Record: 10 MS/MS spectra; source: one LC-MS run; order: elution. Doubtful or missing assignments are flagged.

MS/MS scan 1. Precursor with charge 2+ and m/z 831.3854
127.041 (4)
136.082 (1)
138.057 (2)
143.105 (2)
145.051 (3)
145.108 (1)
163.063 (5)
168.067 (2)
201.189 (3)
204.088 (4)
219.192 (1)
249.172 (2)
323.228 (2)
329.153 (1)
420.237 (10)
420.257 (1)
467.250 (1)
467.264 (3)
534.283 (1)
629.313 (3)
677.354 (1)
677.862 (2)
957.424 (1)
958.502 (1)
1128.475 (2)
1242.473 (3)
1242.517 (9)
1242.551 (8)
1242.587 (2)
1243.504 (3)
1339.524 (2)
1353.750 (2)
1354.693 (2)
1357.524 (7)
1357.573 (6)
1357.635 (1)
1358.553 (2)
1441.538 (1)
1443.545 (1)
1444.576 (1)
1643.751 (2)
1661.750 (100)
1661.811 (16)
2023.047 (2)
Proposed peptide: [+304.2054]-N[+0.9840]GGGGGGYGGGGYGGGR
Estimated confidence: uncertain
Fragment assignments:
- 329.153: y4-NH3
- 420.237: b1
- 534.283: b3
- 1128.475: y14
- 1242.517: y16
- 1661.750: precursor

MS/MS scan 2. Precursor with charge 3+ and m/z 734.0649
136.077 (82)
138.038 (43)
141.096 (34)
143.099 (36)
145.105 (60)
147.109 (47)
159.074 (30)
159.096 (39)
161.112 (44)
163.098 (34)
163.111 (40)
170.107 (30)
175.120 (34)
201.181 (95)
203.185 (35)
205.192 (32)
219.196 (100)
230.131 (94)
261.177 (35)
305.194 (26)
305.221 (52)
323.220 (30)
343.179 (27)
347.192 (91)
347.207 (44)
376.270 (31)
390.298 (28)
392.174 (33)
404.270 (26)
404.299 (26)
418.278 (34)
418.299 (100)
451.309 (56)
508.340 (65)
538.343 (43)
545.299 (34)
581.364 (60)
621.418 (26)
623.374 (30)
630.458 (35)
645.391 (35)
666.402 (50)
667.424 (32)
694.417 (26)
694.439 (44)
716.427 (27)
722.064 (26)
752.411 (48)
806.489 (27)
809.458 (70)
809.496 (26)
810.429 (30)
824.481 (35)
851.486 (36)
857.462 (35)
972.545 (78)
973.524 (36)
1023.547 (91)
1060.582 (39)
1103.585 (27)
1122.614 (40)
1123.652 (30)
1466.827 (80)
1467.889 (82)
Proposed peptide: [+304.2054]-LYLDYSGTGTGTGTGK[+304.2054] selected as M+1
Estimated confidence: secure
Modifications: an iTRAQ 8-plex tag on the N-terminus and an iTRAQ 8-plex tag on K16; Share of listed intensity explained: 25%; Backbone bonds with an ion: 10 of 15; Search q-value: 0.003; Protein: CBS domain-containing protein (Ahy_A08g041211, A0A445C218); Location: 479-494
Fragment assignments:
- 136.077: immonium Y
- 305.194: y3^2
- 390.298: a1
- 418.299: b1
- 451.309: y1
- 508.340: y2
- 581.364: b2
- 666.402: y4
- 694.439: b3
- 809.458: b4
- 824.481: y6
- 972.545: b5
- 1122.614: y10-H2O

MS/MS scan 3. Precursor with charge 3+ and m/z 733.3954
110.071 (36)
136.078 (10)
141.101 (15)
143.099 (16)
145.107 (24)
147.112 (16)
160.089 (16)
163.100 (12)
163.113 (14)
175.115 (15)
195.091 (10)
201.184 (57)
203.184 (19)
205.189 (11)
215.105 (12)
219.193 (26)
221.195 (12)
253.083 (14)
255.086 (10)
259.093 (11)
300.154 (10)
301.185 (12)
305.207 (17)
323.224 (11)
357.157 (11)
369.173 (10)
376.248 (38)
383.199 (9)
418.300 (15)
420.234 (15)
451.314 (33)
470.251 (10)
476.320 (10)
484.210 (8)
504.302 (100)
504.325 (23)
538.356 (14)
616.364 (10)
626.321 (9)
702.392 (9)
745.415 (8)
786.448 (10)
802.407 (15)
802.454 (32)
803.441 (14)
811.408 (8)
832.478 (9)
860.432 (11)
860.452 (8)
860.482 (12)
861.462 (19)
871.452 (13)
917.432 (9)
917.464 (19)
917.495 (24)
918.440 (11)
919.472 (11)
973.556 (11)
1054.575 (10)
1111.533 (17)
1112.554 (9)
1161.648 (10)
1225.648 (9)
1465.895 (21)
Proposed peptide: [+304.2054]-AQPMQILGHN[+0.9840]GEINTLR selected as M+1
Estimated confidence: uncertain
Fragment assignments:
- 110.071: immonium H
- 175.115: y1
- 300.154: int(GEI)
- 357.157: int(QPM)
- 376.248: b1
- 476.320: a2
- 504.302: b2
- 616.364: y5
- 745.415: y6
- 802.454: y7
- 860.452: b5
- 861.462: b5+i
- 917.464: y8
- 973.556: b6
- 1111.533: y10

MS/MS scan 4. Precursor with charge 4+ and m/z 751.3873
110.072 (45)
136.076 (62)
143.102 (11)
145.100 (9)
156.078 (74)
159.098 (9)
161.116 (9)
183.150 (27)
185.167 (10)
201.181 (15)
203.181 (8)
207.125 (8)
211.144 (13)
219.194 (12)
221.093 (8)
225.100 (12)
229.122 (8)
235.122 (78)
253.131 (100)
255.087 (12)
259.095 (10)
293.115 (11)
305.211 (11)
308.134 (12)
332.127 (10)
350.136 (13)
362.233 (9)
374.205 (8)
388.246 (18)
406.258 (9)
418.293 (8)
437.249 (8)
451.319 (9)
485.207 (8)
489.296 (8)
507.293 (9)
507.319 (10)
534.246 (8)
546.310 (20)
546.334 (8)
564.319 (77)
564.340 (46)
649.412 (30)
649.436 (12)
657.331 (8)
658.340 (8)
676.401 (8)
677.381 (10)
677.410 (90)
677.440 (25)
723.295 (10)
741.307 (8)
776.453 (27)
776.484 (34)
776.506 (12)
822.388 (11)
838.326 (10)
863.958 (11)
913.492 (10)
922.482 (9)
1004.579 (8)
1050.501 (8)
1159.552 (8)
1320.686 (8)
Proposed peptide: [+304.2054]-TTGIVLDSGDGVSHTVPIYEGYALPH
Estimated confidence: probable
Modifications: an iTRAQ 8-plex tag on the N-terminus; Share of listed intensity explained: 53%; Backbone bonds with an ion: 11 of 25; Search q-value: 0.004
Fragment assignments:
- 110.072: immonium H
- 136.076: immonium Y
- 156.078: y1
- 211.144: int(PI)
- 253.131: y2
- 305.211: tag ion
- 374.205: int(PIY)
- 406.258: b1
- 437.249: y4
- 489.296: b2-H2O
- 546.310: b3-H2O
- 564.319: b3
- 649.412: a4
- 657.331: y6
- 677.410: b4
- 776.484: b5
- 863.958: b15-H2O^2
- 913.492: b16-H2O^2
- 922.482: b16^2
- 1004.579: b7
- 1159.552: y10
- 1320.686: b11

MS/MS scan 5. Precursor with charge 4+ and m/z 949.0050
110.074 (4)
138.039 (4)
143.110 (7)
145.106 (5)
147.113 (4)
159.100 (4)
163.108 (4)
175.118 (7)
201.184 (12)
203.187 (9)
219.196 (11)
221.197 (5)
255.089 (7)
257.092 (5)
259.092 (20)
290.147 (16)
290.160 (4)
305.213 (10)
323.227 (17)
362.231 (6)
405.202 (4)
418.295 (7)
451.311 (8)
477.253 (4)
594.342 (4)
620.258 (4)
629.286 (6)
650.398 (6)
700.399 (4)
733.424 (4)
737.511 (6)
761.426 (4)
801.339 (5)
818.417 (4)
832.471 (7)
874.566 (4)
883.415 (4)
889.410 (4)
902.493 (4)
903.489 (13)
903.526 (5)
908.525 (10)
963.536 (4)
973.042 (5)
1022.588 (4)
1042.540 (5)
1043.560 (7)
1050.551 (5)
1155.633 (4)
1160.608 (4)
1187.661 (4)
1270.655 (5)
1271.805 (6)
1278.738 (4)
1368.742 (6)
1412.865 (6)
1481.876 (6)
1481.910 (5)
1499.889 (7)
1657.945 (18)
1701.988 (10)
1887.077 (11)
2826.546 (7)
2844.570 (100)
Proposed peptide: [+304.2054]-K[+304.2054]HTGPGILSMANAGPGTN[+0.9840]GSQFFIC[+57.0215]TSK[+304.2054] selected as M+1
Estimated confidence: uncertain
Runners-up: [+304.2054]-K[+304.2054]HTGPGILSMANAGPGTNGSQFFIC[+57.0215]TSK[+304.2054] selected as M+2 [outside chance]; [+304.2054]-K[+304.2054]HTGPGILSMAN[+0.9840]AGPGTNGSQFFIC[+57.0215]TSK[+304.2054] selected as M+1 [outside chance]
The 1 Da shift has two readings: isotope or deamidation.
Fragment assignments (first sequence):
- 110.074: immonium H
- 305.213: tag ion
- 451.311: y1
- 650.398: b7^2
- 737.511: b1
- 874.566: b2
- 908.525: b12^2
- 963.536: b14-H2O^2
- 1042.540: y6-NH3
- 1412.865: b8
- 1481.910: b9-H2O
- 1499.889: b9
- 1701.988: b11
- 1887.077: b13

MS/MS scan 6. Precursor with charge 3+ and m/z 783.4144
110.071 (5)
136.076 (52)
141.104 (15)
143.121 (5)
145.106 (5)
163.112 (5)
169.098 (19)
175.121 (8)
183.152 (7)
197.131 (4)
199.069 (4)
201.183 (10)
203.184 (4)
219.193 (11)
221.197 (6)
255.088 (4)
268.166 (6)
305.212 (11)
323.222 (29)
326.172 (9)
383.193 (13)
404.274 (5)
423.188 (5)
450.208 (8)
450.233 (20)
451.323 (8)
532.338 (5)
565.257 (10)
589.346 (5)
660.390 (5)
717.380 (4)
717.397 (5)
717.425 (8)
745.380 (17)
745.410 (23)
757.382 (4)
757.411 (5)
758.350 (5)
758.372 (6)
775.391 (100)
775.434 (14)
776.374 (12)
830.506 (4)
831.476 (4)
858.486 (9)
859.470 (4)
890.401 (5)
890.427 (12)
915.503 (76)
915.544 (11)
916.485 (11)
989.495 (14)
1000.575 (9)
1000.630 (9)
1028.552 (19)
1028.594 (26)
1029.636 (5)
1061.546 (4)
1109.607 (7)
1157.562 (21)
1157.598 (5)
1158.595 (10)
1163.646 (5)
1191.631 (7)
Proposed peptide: [+304.2054]-Q[-17.0265]ISELGIYPAVDPLDSTSR
Estimated confidence: favoured
Fragment assignments:
- 136.076: immonium Y
- 141.104: int(PA-CO)
- 169.098: int(PA)
- 175.121: y1
- 268.166: int(PAV)
- 305.212: tag ion
- 326.172: int(DPL)
- 383.193: int(PAVD)
- 450.233: y4
- 565.257: y5
- 717.380: y13^2
- 745.410: b4
- 757.382: y7-H2O
- 758.372: y7-NH3
- 775.391: y7
- 858.486: b5
- 890.427: y8
- 915.503: b6
- 989.495: y9
- 1028.594: b7
- 1157.562: y11

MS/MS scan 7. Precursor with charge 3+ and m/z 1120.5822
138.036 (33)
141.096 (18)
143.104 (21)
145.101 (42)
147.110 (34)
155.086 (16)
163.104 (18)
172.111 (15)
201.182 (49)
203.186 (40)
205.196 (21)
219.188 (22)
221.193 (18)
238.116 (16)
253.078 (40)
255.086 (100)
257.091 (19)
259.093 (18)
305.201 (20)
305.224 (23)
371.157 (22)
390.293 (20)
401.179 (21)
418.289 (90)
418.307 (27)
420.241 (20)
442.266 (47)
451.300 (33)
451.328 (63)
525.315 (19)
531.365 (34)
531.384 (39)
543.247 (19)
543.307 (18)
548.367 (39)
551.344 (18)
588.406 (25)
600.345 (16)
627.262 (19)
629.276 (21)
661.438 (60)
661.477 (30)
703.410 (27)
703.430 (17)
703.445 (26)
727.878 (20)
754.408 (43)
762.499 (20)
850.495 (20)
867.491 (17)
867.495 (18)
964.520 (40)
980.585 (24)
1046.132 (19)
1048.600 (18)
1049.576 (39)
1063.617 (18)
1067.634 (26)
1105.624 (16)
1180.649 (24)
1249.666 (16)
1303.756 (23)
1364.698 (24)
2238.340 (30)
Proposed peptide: [+304.2054]-HTGPGILSMANAGPGTN[+0.9840]GSQFFIC[+57.0215]TSK[+304.2054]
Estimated confidence: outside chance
Runners-up: [+304.2054]-HTGPGILSMANAGPGTNGSQFFIC[+57.0215]TSK[+304.2054] selected as M+1 [outside chance]
The 1 Da shift has two readings: isotope or deamidation.
Fragment assignments (first sequence):
- 442.266: b1
- 525.315: b2-H2O
- 600.345: b3
- 727.878: b12^2
- 754.408: b5
- 867.495: b6
- 980.585: b7
- 1067.634: b8
- 1180.649: b9-H2O

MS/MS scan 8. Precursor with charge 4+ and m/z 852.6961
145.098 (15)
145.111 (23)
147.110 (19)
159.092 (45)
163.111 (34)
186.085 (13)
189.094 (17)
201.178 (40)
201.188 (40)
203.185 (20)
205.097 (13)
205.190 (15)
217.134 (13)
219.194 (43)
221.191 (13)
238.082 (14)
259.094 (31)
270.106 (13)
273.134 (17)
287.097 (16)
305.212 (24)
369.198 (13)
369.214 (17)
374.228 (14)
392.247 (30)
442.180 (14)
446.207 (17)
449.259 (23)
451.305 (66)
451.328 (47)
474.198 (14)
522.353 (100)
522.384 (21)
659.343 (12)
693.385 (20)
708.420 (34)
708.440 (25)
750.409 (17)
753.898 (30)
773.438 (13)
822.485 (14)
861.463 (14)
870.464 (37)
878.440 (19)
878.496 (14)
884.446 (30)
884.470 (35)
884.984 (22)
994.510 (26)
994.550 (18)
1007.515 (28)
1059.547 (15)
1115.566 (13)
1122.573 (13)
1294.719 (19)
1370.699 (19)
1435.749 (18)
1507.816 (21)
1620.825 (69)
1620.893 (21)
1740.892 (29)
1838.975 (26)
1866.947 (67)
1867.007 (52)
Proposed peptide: [+304.2054]-SGPFGQIFRPDNFVFGQSGAGN[+0.9840]NWAK[+304.2054]
Estimated confidence: favoured
Runners-up: [+304.2054]-SGPFGQIFRPDNFVFGQSGAGNN[+0.9840]WAK[+304.2054] [outside chance]; [+304.2054]-SGPFGQIFRPDNFVFGQSGAGNNWAK[+304.2054] selected as M+1 [outside chance]
Protein: Tubulin beta chain (Ahy_B04g069891, A0A444ZDX1); Location: 78-103
Fragment assignments (first sequence):
- 159.092: immonium W
- 186.085: int(GAG)
- 287.097: int(GN[+0.9840]N)
- 305.212: tag ion
- 392.247: b1
- 449.259: b2
- 474.198: int(PDNF)
- 522.353: y2
- 693.385: b4
- 708.440: y3
- 750.409: b5
- 753.898: b11^2
- 822.485: y4
- 884.470: b13^2
- 994.510: y6
- 1007.515: b15^2
- 1122.573: y8
- 1294.719: b9
- 1620.825: b12
- 1838.975: a14
- 1867.007: b14

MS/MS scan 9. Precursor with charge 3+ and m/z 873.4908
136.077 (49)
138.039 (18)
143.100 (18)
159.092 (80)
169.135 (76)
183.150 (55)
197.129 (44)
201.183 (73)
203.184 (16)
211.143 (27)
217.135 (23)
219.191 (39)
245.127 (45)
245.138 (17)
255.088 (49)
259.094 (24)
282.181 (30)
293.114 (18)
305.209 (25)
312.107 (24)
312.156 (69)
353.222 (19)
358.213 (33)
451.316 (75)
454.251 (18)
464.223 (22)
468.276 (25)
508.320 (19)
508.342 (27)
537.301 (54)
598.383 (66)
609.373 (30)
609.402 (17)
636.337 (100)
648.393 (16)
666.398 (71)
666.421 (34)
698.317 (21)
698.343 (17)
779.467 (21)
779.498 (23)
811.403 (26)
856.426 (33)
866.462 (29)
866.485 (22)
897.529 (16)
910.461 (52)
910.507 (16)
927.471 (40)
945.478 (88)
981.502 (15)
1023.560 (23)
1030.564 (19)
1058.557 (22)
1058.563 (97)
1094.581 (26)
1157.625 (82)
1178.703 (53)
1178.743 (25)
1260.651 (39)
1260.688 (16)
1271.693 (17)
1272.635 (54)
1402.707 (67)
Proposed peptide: IPSWNNVVLAYEPVWAIGTGK[+304.2054]
Estimated confidence: probable
Modifications: an iTRAQ 8-plex tag on K21; Share of listed intensity explained: 26%; Backbone bonds with an ion: 10 of 20; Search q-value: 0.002
Fragment assignments:
- 136.077: immonium Y
- 159.092: immonium W
- 183.150: a2
- 211.143: b2
- 305.209: tag ion
- 451.316: y1
- 508.342: y2
- 609.373: y3
- 648.393: y4-H2O
- 666.398: y4
- 698.317: int(PSWNNV)
- 779.498: y5
- 811.403: b7
- 910.461: b8
- 1023.560: b9
- 1094.581: b10

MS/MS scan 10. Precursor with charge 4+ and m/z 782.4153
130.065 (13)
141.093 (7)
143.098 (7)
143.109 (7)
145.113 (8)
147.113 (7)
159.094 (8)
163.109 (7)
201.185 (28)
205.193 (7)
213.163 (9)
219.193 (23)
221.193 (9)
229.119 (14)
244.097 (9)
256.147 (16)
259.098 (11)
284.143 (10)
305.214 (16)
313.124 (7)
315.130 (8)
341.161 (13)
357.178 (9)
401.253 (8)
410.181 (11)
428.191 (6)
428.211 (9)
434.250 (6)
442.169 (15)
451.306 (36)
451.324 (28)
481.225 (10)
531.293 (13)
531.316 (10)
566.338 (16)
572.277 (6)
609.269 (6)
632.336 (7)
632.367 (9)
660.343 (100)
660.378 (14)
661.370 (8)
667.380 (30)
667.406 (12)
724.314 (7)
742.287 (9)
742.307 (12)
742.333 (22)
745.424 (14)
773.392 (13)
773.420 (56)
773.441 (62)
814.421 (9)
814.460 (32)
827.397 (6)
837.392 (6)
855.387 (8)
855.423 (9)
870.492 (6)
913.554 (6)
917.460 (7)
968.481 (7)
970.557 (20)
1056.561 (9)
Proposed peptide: [+304.2054]-PEEIPWGSAGADIIVESTGVFTDK[+304.2054]
Estimated confidence: probable
Modifications: an iTRAQ 8-plex tag on the N-terminus and an iTRAQ 8-plex tag on K24; Share of listed intensity explained: 41%; Backbone bonds with an ion: 10 of 23; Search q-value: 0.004
Fragment assignments:
- 159.094: immonium W
- 305.214: tag ion
- 315.130: int(AGAD)
- 341.161: int(PWG)
- 357.178: int(GADI)
- 428.191: int(PWGS)
- 451.324: y1
- 531.316: b2
- 566.338: y2
- 632.367: a3
- 660.343: b3
- 667.380: y3
- 773.441: b4
- 814.460: y4
- 870.492: b5
- 970.557: y6
- 1056.561: b6

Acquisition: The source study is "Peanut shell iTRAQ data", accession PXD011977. The biological material was derived from Arachis hypogaea. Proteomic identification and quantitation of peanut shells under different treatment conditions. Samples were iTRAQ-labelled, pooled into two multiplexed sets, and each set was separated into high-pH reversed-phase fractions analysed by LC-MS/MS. The sample: run type: fraction series; material: shell; extract: high-pH reversed-phase peptide fraction; itraq channels: mixed treatment conditions. Protein digestion was performed with trypsin. The experiment used TripleTOF 5600 as its mass spectrometer.